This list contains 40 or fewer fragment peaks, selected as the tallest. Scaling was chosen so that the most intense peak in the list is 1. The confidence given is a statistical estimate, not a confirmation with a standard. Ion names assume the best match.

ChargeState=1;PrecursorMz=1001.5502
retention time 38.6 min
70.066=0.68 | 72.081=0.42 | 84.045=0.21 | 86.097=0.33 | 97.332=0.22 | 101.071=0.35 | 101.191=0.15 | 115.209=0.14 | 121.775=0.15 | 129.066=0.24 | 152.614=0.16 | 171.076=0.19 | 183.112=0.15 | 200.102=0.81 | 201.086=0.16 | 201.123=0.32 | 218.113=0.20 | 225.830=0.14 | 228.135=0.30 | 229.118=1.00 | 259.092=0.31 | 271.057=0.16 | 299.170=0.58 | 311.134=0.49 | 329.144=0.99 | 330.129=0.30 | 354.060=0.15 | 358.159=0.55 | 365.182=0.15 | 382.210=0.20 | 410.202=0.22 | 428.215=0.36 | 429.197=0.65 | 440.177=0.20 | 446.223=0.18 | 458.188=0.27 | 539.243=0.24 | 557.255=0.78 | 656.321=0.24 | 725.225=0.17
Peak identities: immonium V (72.081), immonium E-H2O (84.045), immonium L/I (86.097), immonium Q (101.071), a2 (201.123), b2 (229.118), AQV internal (299.170), EAQ-H2O internal (311.134), EAQ internal (329.144), EEA internal (330.129), b3 (358.159), EAQV internal (428.215), b4 (429.197), EEAQ internal (458.188), b5-H2O (539.243), b5 (557.255), b6 (656.321)
Ranking:
1) VEEAQVITL (secure)
PTMs: none; Molecular formula: C44H76N10O16; Matched intensity: 60%; Species: Homo sapiens

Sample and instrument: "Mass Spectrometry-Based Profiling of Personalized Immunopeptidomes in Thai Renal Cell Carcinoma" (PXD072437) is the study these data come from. Sample organism: Homo sapiens. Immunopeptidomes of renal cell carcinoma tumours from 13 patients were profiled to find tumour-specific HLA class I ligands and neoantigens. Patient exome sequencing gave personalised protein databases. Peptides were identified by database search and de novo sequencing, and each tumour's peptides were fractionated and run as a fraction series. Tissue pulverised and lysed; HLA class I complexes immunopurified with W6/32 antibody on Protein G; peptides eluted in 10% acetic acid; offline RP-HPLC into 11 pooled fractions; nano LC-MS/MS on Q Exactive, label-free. Recorded for this sample: material: kidney tumour tissue; clinical group: renal cell carcinoma; extract: HLA class I immunopeptides (W6/32 immunoprecipitation); fraction: 3. No protease was added before measurement. Acquired on Q Exactive HF.